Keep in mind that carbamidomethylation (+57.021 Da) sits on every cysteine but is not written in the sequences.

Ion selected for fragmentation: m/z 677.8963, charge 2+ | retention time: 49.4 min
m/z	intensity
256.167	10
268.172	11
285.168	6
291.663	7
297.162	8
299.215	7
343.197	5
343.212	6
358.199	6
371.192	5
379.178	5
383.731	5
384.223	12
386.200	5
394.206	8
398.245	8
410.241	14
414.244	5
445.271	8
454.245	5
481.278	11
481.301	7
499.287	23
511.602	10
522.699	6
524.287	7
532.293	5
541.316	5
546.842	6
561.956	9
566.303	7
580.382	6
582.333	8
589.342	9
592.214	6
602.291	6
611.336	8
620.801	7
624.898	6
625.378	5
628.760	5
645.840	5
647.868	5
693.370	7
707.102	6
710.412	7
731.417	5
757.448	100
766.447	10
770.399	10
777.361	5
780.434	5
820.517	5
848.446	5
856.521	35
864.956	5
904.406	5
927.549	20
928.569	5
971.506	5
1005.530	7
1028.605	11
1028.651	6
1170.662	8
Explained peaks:
y(7) 757.448
y(8) 856.521
b(6) 499.287
y(9) 927.549
b(5)-H2O 410.241
b(6)-H2O 481.278
y(10) 1028.605
b(9) 766.447
b(3) 256.167
y(5) 589.342
y(12) 1170.662
int. ATAV 343.197
y(11)-H2O^2 541.316
Putative IDs:
#1 AIAATAVPALVMAR - 0.99
Mods: none; Molecular formula: C60H107N17O16S; Precursor mass error: -1.6 ppm; Cleavages seen: 7 of 13; Cleavage: one end was not made by the enzyme; Order not shown by the fragments: A1-I2, P8-A9, L10-R14

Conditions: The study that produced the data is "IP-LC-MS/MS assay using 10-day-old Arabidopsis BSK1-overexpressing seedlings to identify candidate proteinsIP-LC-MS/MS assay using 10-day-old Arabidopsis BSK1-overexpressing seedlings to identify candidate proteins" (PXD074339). Sample organism: Arabidopsis thaliana. Experimental condition: material: seedlings; time: 10 days; extract: anti-GFP immunoprecipitation. Digestion: trypsin. Fragment spectra were generated by CID and measured on timsTOF Pro.